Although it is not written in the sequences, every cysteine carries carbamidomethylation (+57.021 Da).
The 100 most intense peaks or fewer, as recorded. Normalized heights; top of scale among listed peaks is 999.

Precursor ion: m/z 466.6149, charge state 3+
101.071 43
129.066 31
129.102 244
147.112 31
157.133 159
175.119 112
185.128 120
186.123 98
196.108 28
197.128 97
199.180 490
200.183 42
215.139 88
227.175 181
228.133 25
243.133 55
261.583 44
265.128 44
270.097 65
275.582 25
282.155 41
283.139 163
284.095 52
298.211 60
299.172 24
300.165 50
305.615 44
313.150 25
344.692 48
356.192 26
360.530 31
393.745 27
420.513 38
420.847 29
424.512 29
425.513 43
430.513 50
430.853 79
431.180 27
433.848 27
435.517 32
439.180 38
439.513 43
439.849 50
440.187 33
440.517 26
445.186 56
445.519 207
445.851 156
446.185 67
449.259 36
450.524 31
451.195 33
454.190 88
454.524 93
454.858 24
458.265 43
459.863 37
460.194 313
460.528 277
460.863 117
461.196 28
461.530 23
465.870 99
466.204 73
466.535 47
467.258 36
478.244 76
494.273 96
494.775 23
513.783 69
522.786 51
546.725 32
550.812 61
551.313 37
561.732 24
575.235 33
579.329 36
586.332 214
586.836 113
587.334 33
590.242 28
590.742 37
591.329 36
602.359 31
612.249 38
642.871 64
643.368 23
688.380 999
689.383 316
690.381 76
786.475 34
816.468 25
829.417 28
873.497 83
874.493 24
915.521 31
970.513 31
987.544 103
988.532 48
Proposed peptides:
#1 LLALNGKPIATMR (very high)
Elemental formula: C62H112N18O16S
Error: +0.3 ppm
Intensity explained: 48%
Bonds covered: 10 of 12
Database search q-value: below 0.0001
From protein: DNA-protecting protein, ferritin (BATR1942_13110, A0ABN3ZCV6)
Residues: 60-72
Taxon: Bacillus atrophaeus
Measured neutral mass: 1396.823 Da
Residues whose order the peaks leave open: A10-M12
Peak annotations: 688.380: y6+, 199.180: a2+, 689.383: y6+ 13C, 586.332: y11++, 227.175: b2+, 157.133: LA-CO internal, 185.128: LA internal, 586.836: y11++ 13C, 175.119: y1+, 987.544: y9+, 186.123: GK internal, 494.273: y9++, 873.497: y8+, 690.381: y6+ 13C2, 478.244: y4+, 642.871: y12++, 550.812: y10++, 298.211: b3+, 300.165: NGK internal, 344.692: y6++, 200.183: a2+ 13C, 551.313: y10++ 13C, 591.329: y5+, 587.334: y11++ 13C2, 970.513: y9-NH3+, 356.192: ALNG internal, 228.133: LN internal, 816.468: y7+, 874.493: y8+ 13C, 299.172: ALN internal, 643.368: y12++ 13C, 494.775: y9++ 13C

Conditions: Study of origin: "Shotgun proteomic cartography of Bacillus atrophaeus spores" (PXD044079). The sample was obtained from Bacillus atrophaeus ATCC 9372. Shotgun proteomics was used to catalogue the proteome of Bacillus atrophaeus spores, a biological indicator used to test decontamination procedures. Four spore protein samples were analysed. Recorded for this sample: strain: ATCC 9372; material: spores; extract: SDS-PAGE single band, trypsin digest. enzyme=trypsin. The measurements were made on Q Exactive HF.